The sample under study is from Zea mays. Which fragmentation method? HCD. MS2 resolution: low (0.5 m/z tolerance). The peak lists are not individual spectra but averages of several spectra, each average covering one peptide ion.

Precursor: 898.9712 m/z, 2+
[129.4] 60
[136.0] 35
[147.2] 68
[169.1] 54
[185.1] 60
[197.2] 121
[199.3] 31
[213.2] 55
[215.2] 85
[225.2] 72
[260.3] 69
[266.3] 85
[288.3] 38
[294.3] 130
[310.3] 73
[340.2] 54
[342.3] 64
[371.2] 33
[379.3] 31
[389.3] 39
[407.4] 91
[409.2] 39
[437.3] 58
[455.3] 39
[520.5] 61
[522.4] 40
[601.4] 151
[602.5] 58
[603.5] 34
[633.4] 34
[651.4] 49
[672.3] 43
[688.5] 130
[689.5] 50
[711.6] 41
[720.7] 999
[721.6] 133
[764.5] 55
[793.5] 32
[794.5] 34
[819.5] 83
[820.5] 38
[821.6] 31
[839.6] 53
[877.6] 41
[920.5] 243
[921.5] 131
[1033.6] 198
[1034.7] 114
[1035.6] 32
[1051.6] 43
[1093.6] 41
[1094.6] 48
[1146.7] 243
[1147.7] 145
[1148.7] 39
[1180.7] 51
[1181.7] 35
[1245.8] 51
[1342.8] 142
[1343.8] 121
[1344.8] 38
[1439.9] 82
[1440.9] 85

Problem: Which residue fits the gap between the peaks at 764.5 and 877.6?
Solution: The gap is 113.1, which matches leucine or isoleucine (L/I), residue mass 113.1.

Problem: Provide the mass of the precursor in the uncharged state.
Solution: The expression (m/z − 1.00728) × 2 evaluates to 1795.928 Da.

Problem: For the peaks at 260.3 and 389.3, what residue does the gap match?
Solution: Taking the difference yields 129.0, in agreement with glutamate (E), residue mass 129.0.

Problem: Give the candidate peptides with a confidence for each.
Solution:
1. ELDPPVLLTMSPDELK (99%)

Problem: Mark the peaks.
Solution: 147.2 y1, 215.2 a2, 225.2 b2-H2O, 260.3 y2, 340.2 b3-H2O, 371.2 y3-H2O, 389.3 y3, 437.3 b4-H2O, 455.3 b4, 601.4 y5, 602.5 y5 iso1, 633.4 b6-H2O, 651.4 b6, 688.5 y6, 689.5 y6 iso1, 720.7 y13++, 764.5 b7, 819.5 y7, 820.5 y7 iso1, 877.6 b8, 920.5 y8, 921.5 y8 iso1, 1033.6 y9, 1034.7 y9 iso1, 1146.7 y10, 1147.7 y10 iso1, 1245.8 y11, 1342.8 y12, 1343.8 y12 iso1, 1439.9 y13, 1440.9 y13 iso1

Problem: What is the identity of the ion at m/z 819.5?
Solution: The signal at m/z 819.5 is annotated y7: the last 7 residues (MSPDELK), charge 1+.

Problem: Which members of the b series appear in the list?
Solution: b4, b6, b7 and b8.

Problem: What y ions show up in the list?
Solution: y1, y2, y3, y5, y6, y7, y8, y9, y10, y11, y12 and y13.